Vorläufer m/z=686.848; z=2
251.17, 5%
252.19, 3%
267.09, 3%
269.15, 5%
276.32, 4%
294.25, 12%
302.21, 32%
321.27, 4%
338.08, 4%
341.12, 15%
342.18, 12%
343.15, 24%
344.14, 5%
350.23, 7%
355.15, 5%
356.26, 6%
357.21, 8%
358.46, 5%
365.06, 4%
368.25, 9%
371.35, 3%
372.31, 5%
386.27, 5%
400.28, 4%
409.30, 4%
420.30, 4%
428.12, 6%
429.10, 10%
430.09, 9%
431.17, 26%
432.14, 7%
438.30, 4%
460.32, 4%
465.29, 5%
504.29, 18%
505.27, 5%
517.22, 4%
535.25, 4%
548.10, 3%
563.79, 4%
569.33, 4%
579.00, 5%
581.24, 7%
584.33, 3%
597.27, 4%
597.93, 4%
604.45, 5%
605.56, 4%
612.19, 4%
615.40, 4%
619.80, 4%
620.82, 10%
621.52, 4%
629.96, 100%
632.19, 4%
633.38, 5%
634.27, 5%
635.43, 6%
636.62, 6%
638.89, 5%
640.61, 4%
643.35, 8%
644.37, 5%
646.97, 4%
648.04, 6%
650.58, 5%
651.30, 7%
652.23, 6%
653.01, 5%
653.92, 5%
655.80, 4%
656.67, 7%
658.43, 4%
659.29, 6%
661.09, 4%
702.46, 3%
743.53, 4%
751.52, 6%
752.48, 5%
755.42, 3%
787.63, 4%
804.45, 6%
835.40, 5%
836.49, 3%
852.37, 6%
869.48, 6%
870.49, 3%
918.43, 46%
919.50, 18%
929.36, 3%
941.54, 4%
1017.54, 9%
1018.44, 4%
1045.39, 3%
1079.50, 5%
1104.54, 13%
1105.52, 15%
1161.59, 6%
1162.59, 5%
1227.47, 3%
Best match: NPGSVNQD(+57.02)PIFK, 0.75
Fragment matches: b3-H2O at 251.17; b3 at 269.15; y2 at 294.25; b4-H2O at 338.08; y4 at 504.29; y4 M+1 at 505.27; b6 at 569.33; y11-H2O++ at 620.82; y11++ at 629.96; y5-NH3 at 659.29; y6 at 804.45; b8-NH3 at 852.37; y7 at 918.43; y7 M+1 at 919.50; y8 at 1017.54; y8 M+1 at 1018.44; b10 at 1079.50; y9 at 1104.54; y10 at 1161.59; y10 M+1 at 1162.59

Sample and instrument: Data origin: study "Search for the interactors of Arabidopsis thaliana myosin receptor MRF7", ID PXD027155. Species: Arabidopsis thaliana. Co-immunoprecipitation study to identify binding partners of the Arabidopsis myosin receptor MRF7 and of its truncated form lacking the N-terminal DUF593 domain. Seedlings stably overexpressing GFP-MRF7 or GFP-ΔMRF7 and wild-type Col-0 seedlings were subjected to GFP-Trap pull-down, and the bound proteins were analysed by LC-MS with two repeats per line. Conditions of this sample: strain: Col-0; material: whole seedlings; genotype: wild type; treatment: GFP-Trap pull-down; time: 2 weeks; medium: half-strength MS agar; extract: GFP-Trap co-immunoprecipitate, in-gel trypsin digest. Enzyme used for proteolysis: trypsin. Instrument and fragmentation method: LTQ Orbitrap Velos, CID. The fragment scans are low resolution (about ±0.5 m/z).